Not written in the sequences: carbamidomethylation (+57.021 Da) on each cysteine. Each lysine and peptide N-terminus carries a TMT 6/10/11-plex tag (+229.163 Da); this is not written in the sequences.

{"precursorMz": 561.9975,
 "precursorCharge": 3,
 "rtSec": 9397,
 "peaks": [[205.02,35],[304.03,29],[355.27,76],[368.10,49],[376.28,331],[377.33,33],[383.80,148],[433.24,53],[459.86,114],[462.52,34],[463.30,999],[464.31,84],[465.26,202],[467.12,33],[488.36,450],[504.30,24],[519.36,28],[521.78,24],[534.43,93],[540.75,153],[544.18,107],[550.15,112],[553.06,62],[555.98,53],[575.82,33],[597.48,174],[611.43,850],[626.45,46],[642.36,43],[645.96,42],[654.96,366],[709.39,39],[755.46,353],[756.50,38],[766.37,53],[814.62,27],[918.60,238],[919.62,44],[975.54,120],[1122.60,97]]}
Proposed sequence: ALDLLYGM(+15.99)VSK
Probability: 99%
Alternative assignments: -
Mods: oxidation on M8
Calculated monoisotopic mass: 1682.9683 Da
Precursor mass error: +1.4 ppm
Share of listed intensity explained: 81%
Bond coverage: 7 of 10
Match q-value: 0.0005
Source protein: AP-3 complex subunit delta-1 (AP3D1, O14617)
Organism: Homo sapiens
Stretches of unproven order: A1-L4
What each peak is: y1 (376.28) | y2 (463.30) | y4 (709.39) | y4(2+) (355.27) | y5 (766.37) | y5(2+) (383.80) | y6(2+) (465.26) | y7(2+) (521.78) | b4 (642.36) | b5 (755.46) | b6 (918.60) | b6(2+) (459.86) | b7 (975.54) | b7(2+) (488.36) | b8 (1122.60) | b9(2+) (611.43) | b10(2+) (654.96) | b10-18(2+) (645.96) | precursor-18(3+) (555.98) | y1 M+1 (377.33) | y2 M+1 (464.31) | b5 M+1 (756.50) | b6 M+1 (919.62)

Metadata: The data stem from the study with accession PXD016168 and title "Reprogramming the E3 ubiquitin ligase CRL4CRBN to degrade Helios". Species of origin: Homo sapiens. Sample conditions: run type: fraction series; strain: Jurkat; material: cells; health: T-cell acute lymphoblastic leukemia cell line; time: 4 hours; tmt channels: vehicle (DMSO) x3, ALV1 1 µM, ALV2 1 µM; fraction: 2. Cleaved with trypsin. For these measurements the instrument was Orbitrap Fusion Lumos and fragmentation was done by CID. MS2 resolution: low (0.5 m/z tolerance).